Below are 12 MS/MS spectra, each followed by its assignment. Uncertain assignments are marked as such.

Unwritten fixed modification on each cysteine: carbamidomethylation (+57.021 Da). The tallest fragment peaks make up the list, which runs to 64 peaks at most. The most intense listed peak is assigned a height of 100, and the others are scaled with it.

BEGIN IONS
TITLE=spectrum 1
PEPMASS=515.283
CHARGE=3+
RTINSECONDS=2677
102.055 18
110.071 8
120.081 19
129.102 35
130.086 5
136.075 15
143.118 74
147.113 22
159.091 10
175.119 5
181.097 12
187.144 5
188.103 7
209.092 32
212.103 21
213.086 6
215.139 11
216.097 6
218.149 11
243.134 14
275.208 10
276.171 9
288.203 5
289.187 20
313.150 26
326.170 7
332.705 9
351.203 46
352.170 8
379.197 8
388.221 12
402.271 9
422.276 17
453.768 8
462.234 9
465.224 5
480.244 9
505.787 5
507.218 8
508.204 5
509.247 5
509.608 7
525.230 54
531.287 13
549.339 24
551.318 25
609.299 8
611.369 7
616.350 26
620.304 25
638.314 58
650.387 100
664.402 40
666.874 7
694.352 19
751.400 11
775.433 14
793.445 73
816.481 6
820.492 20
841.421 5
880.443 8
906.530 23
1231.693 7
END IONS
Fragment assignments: y6 = 793.445; b6 = 638.314; b5 = 525.230; y5 = 664.402; y1-H2O = 129.102; y10^2 = 616.350; b3 = 313.150; b6-H2O = 620.304; y4 = 551.318; y7 = 906.530; y1 = 147.113; b2 = 212.103; imm. F = 120.081; imm. E = 102.055; y3 = 422.276; internal-LE = 243.134; y6-H2O = 775.433; y6-H2O^2 = 388.221; internal-LE-CO = 215.139; b7 = 751.400; y2 = 275.208; y5^2 = 332.705; internal-FK = 276.171; b5-H2O = 507.218; y7^2 = 453.768; b8 = 880.443; internal-PDI = 326.170; y11^2 = 666.874; prec-NH3^3 = 509.608; y10 = 1231.693; internal-NT-CO = 188.103; internal-PD = 213.086; internal-NT = 216.097; b5-NH3 = 508.204; y1-NH3 = 130.086
Suggested sequence: PNTPDILEIEFKK (confidence 99%)
Modifications: none | Chemical formula: C71H114N16O22 | Monoisotopic mass: 1542.8294 Da | Protein: Argininosuccinate synthase (ASS1, P00966) | Neutral mass: 1542.827 Da

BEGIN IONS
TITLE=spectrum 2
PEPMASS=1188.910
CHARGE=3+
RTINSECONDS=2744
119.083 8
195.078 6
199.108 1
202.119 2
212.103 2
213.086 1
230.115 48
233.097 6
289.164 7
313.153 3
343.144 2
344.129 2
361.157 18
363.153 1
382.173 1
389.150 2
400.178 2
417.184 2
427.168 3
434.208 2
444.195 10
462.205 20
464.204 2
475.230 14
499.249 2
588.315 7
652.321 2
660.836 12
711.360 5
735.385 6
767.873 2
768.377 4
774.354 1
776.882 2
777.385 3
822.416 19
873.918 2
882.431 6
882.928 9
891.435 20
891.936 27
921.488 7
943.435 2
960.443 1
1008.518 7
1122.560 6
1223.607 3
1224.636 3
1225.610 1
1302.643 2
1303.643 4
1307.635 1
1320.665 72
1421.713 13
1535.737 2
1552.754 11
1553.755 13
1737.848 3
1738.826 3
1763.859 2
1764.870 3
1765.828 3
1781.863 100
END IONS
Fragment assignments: y16 = 1781.863; y12 = 1320.665; internal-TQ = 230.115; y16^2 iso1 = 891.936; y16^2 = 891.435; internal-TQMT = 462.205; y7 = 822.416; internal-TQM = 361.157; y4 = 475.230; y13 = 1421.713; y14 iso1 = 1553.755; y12^2 = 660.836; y14 = 1552.754; y16-NH3^2 = 882.928; y9 = 1008.518; y5 = 588.315; y2 = 289.164; y8 = 921.488; y16-H2O^2 = 882.431; y6 = 735.385; internal-MT = 233.097; y10 = 1122.560; y13^2 = 711.360; y12-NH3 = 1303.643; y14-H2O^2 iso1 = 768.377; y11 = 1223.607; y16-H2O iso1 = 1764.870; internal-PTN = 313.153; y14^2 iso1 = 777.385; internal-TQ-H2O = 212.103; y12-H2O = 1302.643; y12-NH3^2 = 652.321; y14^2 = 776.882; y14-H2O^2 = 767.873; internal-TQ-CO = 202.119; y14-NH3 = 1535.737; internal-TQM-H2O = 343.144; y16-H2O = 1763.859; y23-H2O^2 = 1225.610; internal-TP = 199.108
Suggested sequence: (carb)-HETTGASQLEGSTEIAKTQMTPTNSVSFLGENR (confidence 80%); else HETTGASQLEGSTEIAK(carb)TQMTPTNSVSFLGENR (confidence 5%)
Protein: Aprataxin and PNK-like factor (APLF, Q8IW19) | Neutral mass: 3563.708 Da

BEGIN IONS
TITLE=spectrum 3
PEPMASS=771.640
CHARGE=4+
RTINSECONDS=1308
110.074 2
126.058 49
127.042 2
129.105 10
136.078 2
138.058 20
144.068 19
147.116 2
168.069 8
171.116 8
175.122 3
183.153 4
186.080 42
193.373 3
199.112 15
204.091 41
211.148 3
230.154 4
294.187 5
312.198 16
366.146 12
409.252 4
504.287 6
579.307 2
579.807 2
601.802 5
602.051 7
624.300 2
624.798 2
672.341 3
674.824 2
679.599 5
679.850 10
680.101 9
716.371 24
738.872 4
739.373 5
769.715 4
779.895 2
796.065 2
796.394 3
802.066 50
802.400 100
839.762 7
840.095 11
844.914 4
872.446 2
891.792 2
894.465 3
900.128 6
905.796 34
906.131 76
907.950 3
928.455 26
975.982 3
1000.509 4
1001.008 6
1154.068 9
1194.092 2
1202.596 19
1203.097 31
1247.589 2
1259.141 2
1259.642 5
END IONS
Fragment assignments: y23^3 iso1 = 802.400; y26^3 iso1 = 906.131; y23^3 = 802.066; y26^3 = 905.796; y23^2 iso1 = 1203.097; y8 = 928.455; y6 = 716.371; y23^2 = 1202.596; internal-TPL = 312.198; y24^3 iso1 = 840.095; y22^2 = 1154.068; y24^3 = 839.762; y4 = 504.287; internal-TPL-H2O = 294.187; y24^2 iso1 = 1259.642; internal-TPLP = 409.252; y22^3 = 769.715; y1 = 175.122; y12^2 = 672.341; y18^2 = 975.982; y24^2 = 1259.141; y10^2 iso1 = 579.807; y10^2 = 579.307; imm. H = 110.074; y23-NH3^2 = 1194.092
Suggested sequence: LAIATPLPPTSAHGNVAEGETKPDPDVTER (confidence 90%)
Modifications: none | Chemical formula: C133H215N37O47 | Monoisotopic mass: 3082.5571 Da | Protein: Hemopexin (HPX, P02790) | Neutral mass: 3082.531 Da

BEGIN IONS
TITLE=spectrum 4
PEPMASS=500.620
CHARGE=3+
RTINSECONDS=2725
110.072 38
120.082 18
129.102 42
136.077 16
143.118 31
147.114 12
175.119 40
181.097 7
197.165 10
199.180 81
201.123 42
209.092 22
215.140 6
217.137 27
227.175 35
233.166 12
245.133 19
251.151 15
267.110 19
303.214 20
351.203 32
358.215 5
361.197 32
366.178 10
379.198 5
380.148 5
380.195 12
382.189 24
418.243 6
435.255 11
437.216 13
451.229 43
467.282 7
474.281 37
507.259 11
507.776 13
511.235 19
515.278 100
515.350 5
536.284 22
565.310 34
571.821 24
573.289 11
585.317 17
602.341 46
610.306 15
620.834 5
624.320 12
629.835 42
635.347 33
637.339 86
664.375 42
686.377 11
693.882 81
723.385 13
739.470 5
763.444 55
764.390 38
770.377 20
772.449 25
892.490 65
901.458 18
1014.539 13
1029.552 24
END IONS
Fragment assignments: y8^2 = 515.278; y10^2 = 637.339; a2 = 199.180; y11^2 = 693.882; y7 = 892.490; y6 = 763.444; y1-H2O = 129.102; y5 = 664.375; imm. H = 110.072; b2 = 227.175; y4 = 565.310; internal-LM-CO = 217.137; internal-MLH = 382.189; y9^2 = 571.821; y8 = 1029.552; y2 = 303.214; internal-LM = 245.133; internal-HE = 267.110; internal-MLHE = 511.235; imm. F = 120.082; internal-LH = 251.151; y1 = 147.114; internal-LHE = 380.195; internal-HEV = 366.178; y3 = 418.243; b3 = 358.215
Suggested sequence: ILMLHEVVFDRK (confidence 99%)
Modifications: none | Chemical formula: C69H114N18O17S | Monoisotopic mass: 1498.8330 Da | Protein: MAPK/MAK/MRK overlapping kinase (MOK, Q9UQ07) | Neutral mass: 1498.838 Da

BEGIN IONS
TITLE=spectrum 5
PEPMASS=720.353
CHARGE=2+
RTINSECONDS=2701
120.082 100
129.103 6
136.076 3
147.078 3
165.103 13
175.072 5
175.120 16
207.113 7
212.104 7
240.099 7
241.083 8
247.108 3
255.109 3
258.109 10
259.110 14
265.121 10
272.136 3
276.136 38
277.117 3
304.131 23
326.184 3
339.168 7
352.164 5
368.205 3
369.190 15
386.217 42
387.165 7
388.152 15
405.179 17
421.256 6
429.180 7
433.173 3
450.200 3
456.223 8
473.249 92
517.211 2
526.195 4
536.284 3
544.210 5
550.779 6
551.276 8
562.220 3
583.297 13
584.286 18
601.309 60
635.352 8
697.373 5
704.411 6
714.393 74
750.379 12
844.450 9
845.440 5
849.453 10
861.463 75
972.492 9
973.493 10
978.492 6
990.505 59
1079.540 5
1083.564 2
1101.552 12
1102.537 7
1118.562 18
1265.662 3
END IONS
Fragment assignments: imm. F = 120.082; y4 = 473.249; y7 = 861.463; y6 = 714.393; y5 = 601.309; y8 = 990.505; y3 = 386.217; internal-FQ = 276.136; b3-H2O = 304.131; y5-NH3 = 584.286; y9 = 1118.562; internal-FQE = 405.179; y1 = 175.120; y3-NH3 = 369.190; y5-H2O = 583.297; internal-QE = 258.109; y8-H2O iso1 = 973.493; y8-H2O = 972.492; y9-NH3^2 = 551.276; y4-NH3 = 456.223; internal-QE-H2O = 240.099; internal-FQE-H2O = 387.165; internal-PN = 212.104; y9-H2O^2 = 550.779; y6-NH3 = 697.373; b2 = 175.072; y2-NH3 = 272.136; a2 = 147.078; b4-NH3 = 433.173; b5-NH3 = 562.220; y3-H2O = 368.205; b4 = 450.200
Suggested sequence: SSFQEFLQSPNR (confidence 99%)
Modifications: none | Chemical formula: C63H94N18O21 | Monoisotopic mass: 1438.6841 Da | Protein: Proton-activated chloride channel (PACC1, Q9H813) | Neutral mass: 1438.691 Da

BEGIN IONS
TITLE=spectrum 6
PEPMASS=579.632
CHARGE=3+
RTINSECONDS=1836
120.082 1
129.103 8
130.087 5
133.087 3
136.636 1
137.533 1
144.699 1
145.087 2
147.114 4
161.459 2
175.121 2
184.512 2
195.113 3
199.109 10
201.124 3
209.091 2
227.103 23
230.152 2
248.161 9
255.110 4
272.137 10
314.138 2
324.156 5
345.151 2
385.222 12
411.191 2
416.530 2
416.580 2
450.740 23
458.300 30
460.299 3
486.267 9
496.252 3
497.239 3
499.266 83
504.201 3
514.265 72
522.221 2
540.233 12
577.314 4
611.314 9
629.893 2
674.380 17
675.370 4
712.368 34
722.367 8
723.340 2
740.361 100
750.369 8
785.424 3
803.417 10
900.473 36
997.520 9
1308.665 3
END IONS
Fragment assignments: b6 = 740.361; y9^2 = 499.266; b4 = 514.265; y8 = 900.473; a6 = 712.368; y4 = 458.300; y8^2 = 450.740; internal-EP = 227.103; y6 = 674.380; internal-PPESE = 540.233; b3 = 385.222; internal-EP-CO = 199.109; y7 = 803.417; b2 = 272.137; b5 = 611.314; y9 = 997.520; y2 = 248.161; a4 = 486.267; y1-H2O = 129.103; y1-NH3 = 130.087; internal-PEP = 324.156; y1 = 147.114; b2-NH3 = 255.110; b4-NH3 = 497.239; internal-PP = 195.113; b4-H2O = 496.252; y2-H2O = 230.152; internal-PPES = 411.191; b6-NH3 = 723.340; internal-PES = 314.138
Suggested sequence: RDIEPEPPESEPLTK (confidence 99%)
Modifications: none | Chemical formula: C75H121N19O28 | Monoisotopic mass: 1735.8628 Da | Protein: Transmembrane protein 79 (TMEM79, Q9BSE2) | Neutral mass: 1735.874 Da

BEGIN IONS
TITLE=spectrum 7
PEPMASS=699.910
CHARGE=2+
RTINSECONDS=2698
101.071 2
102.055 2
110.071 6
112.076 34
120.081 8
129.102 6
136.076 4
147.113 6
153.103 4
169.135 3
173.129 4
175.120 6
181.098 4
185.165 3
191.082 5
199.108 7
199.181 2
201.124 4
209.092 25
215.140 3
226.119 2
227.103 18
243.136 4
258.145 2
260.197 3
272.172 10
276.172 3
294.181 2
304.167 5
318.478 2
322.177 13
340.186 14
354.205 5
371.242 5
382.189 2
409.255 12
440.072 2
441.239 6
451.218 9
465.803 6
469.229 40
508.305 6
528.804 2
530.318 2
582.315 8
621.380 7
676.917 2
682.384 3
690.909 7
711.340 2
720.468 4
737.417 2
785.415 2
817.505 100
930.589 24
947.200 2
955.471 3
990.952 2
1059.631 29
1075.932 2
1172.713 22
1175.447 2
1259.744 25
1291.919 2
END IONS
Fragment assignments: y7 = 817.505; b4 = 469.229; a1 = 112.076; y9 = 1059.631; b2-H2O = 209.092; y11 = 1259.744; y8 = 930.589; y10 = 1172.713; b2 = 227.103; b3 = 340.186; b3-H2O = 322.177; y7^2 = 409.255; y2 = 272.172; b4-H2O = 451.218; b5 = 582.315; a2 = 199.108; y5 = 621.380; prec-H2O^2 = 690.909; y8^2 = 465.803; y4 = 508.305; y1 = 175.120; imm. H = 110.071; y3 = 371.242; internal-SL = 201.124; internal-LE = 243.136; internal-SL-CO = 173.129; internal-LE-CO = 215.140; imm. E = 102.055; y9^2 = 530.318
Suggested sequence: (ac)-PSLELPVLHVPR (confidence 99%)
Modifications: acetylation on the N-terminus | Chemical formula: C65H107N17O17 | Monoisotopic mass: 1397.8031 Da | Protein: Apolipoprotein B-100 (APOB, P04114) | Neutral mass: 1397.805 Da

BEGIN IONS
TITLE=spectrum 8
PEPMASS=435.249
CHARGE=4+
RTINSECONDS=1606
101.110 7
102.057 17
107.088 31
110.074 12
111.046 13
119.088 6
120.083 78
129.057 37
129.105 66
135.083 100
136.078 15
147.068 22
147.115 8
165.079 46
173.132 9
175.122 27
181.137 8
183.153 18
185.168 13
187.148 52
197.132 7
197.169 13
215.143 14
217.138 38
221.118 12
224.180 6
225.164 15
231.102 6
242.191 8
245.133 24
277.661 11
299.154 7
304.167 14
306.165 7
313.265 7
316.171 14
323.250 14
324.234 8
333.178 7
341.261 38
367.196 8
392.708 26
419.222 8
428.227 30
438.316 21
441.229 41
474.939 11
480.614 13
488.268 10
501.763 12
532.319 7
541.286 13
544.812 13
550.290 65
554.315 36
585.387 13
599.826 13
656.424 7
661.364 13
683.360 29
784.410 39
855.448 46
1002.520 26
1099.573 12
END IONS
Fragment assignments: imm. F = 120.083; y9^2 = 550.290; y7 = 855.448; y3 = 441.229; y6 = 784.410; internal-KLV = 341.261; internal-PF-CO = 217.138; y4 = 554.315; y7^2 = 428.227; y5 = 683.360; y1 = 175.122; y8 = 1002.520; y6^2 = 392.708; internal-PF = 245.133; internal-KLVP = 438.316; imm. E = 102.057; y2 = 304.167; internal-PFA = 316.171; y10^2 = 599.826; y9-H2O^2 = 541.286; y12^3 = 480.614; y8^2 = 501.763; y9 = 1099.573; y3^2 = 221.118; imm. H = 110.074; y4^2 = 277.661; y7-H2O^2 = 419.222; y9^3 = 367.196; internal-KL = 242.191; imm. K = 101.110; internal-VP = 197.132; y5-H2O^2 = 333.178; internal-TE = 231.102
Suggested sequence: (ac)-QKKLVPFATELHER (confidence 99%)
Modifications: acetylation on the N-terminus | Chemical formula: C79H128N22O22 | Monoisotopic mass: 1736.9574 Da | Protein: Apolipoprotein A-IV (APOA4, P06727) | Neutral mass: 1736.967 Da

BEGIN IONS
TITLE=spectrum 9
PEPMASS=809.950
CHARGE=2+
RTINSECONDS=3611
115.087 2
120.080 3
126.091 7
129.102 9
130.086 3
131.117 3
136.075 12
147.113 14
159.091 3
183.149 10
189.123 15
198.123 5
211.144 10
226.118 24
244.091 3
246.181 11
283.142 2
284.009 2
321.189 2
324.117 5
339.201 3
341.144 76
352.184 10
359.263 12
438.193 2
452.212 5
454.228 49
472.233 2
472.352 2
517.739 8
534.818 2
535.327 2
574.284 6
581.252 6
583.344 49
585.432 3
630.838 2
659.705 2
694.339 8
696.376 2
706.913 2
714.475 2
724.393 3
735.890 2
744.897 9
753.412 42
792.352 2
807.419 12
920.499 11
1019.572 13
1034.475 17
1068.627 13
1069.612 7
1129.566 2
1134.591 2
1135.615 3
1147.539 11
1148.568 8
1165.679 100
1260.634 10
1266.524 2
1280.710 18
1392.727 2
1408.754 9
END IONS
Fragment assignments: y10 = 1165.679; internal-PQD = 341.144; b4 = 454.228; y10^2 = 583.344; y13^2 = 753.412; internal-PQ = 226.118; y11 = 1280.710; b9 = 1034.475; y1 = 147.113; y9 = 1068.627; y3 = 359.263; y2 = 246.181; a2 = 183.149; b2 = 211.144; b11 = 1260.634; y13-NH3^2 = 744.897; y1-H2O = 129.102; y12 = 1408.754; internal-PPEQEL = 694.339; internal-PPEQE = 581.252; internal-PPEQ = 452.212; internal-PQ-CO = 198.123; y1-NH3 = 130.086; b3 = 339.201; y5 = 585.432; internal-QD = 244.091; y6 = 714.475; b3-H2O = 321.189; y12-NH3^2 = 696.376; y4 = 472.352; y9^2 = 534.818
Suggested sequence: IPQDPPEQELILVK (confidence 90%)
Modifications: none | Chemical formula: C74H123N17O23 | Monoisotopic mass: 1617.8978 Da | Protein: Zinc finger protein 397 (ZNF397, Q8NF99) | Neutral mass: 1617.885 Da

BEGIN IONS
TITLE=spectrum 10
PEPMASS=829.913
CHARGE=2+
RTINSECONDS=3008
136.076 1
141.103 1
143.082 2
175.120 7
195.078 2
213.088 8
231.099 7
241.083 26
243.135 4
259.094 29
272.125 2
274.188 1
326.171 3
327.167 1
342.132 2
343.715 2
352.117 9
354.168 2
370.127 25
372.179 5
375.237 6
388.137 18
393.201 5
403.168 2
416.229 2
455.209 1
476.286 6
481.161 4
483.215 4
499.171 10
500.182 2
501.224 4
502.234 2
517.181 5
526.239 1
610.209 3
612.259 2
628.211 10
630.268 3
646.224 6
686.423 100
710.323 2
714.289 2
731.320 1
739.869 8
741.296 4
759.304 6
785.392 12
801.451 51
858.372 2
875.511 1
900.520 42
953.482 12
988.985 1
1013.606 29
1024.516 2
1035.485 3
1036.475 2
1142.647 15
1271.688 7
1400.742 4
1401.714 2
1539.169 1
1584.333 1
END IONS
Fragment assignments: y6 = 686.423; y7 = 801.451; y8 = 900.520; b2 = 259.094; y9 = 1013.606; b2-H2O = 241.083; b3-H2O = 370.127; b3 = 388.137; y10 = 1142.647; b4-H2O = 499.171; b5-H2O = 628.211; internal-DP = 213.088; y1 = 175.120; y11 = 1271.688; a2 = 231.099; b6 = 759.304; y3 = 375.237; b5 = 646.224; y4 = 476.286; internal-EEL = 372.179; b4 = 517.181; b6-H2O = 741.296; internal-EL = 243.135; internal-EEEL = 501.224; y12 = 1400.742; internal-DPL = 326.171; internal-EEL-H2O = 354.168; b7 = 858.372; y2 = 274.188
Suggested sequence: EEEEELVDPLTTVR (confidence 99%)
Modifications: none | Chemical formula: C70H115N17O29 | Monoisotopic mass: 1657.8047 Da | Neutral mass: 1657.811 Da

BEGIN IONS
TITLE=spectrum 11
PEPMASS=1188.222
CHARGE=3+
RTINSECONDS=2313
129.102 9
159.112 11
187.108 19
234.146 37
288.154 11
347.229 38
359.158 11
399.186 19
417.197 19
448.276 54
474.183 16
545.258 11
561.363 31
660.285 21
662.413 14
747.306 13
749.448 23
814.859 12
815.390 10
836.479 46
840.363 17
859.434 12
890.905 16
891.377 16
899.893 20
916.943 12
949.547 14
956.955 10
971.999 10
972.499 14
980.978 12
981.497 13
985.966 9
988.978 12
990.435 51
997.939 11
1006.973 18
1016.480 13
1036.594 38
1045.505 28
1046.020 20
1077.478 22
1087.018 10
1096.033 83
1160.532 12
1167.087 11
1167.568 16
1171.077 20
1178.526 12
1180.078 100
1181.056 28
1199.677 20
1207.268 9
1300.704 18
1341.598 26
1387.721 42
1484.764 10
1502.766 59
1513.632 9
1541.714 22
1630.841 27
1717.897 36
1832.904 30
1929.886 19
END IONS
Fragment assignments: y22-H2O^2 = 1180.078; y20^2 = 1096.033; y14 = 1502.766; y4 = 448.276; y8 = 836.479; y13 = 1387.721; y10 = 1036.594; y3 = 347.229; y2 = 234.146; y16 = 1717.897; y5 = 561.363; y17 = 1832.904; y19^2 = 1045.505; y15 = 1630.841; y7 = 749.448; internal-SV = 187.108; internal-ESVT = 417.197; y12 = 1300.704; internal-TEQD = 474.183; y18-H2O^2 iso1 = 972.499; y6 = 662.413; y9 = 949.547; y16^2 = 859.434; y18^2 = 980.978; y17^2 = 916.943; internal-SVT = 288.154; internal-TEQ = 359.158; internal-SV-CO = 159.112; y18-H2O^2 = 971.999; y20-H2O^2 = 1087.018; y14-H2O = 1484.764; y1-H2O = 129.102
Suggested sequence: (ac)-DNALQSGNSQESVTEQDSKDSTYSLSSTLTLSK (confidence 99%)
Modifications: acetylation on the N-terminus | Chemical formula: C145H236N40O64 | Monoisotopic mass: 3561.6442 Da | Neutral mass: 3561.644 Da

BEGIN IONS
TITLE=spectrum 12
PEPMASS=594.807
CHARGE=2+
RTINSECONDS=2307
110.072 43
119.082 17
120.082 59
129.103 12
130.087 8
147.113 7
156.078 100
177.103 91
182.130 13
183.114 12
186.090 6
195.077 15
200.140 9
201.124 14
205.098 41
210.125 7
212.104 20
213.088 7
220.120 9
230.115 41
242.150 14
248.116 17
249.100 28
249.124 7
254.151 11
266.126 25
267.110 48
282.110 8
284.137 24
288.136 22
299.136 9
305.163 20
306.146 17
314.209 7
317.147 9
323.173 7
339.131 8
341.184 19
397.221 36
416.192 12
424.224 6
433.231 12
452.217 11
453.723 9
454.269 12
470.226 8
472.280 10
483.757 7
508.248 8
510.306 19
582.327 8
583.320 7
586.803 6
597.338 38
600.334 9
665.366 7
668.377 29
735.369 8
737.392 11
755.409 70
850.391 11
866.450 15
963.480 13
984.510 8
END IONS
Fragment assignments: y1 = 156.078; a2 = 177.103; y7 = 755.409; imm. F = 120.082; y2-NH3 = 267.110; imm. H = 110.072; b2 = 205.098; internal-TQ = 230.115; y5 = 597.338; y3 = 397.221; y6 = 668.377; y2-H2O = 266.126; y2 = 284.137; b3-H2O = 288.136; internal-TQ-H2O = 212.104; y4 = 510.306; b3 = 306.146; internal-SL = 201.124; internal-LQ = 242.150; b4-H2O = 416.192; internal-SL-H2O = 183.114; y8-H2O^2 = 433.231; y7-H2O = 737.392; internal-TQS = 317.147; internal-TQS-H2O = 299.136; y9 = 984.510; y9-H2O^2 = 483.757; internal-FT = 249.124; internal-SLL = 314.209
Suggested sequence: GFTQSASLLQH (confidence 99%)
Modifications: none | Chemical formula: C52H81N15O17 | Monoisotopic mass: 1187.5935 Da | Protein: Zinc finger protein 843 (ZNF843, Q8N446) | Neutral mass: 1187.599 Da

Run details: The sample was prepared from Homo sapiens. Dissociation method: HCD.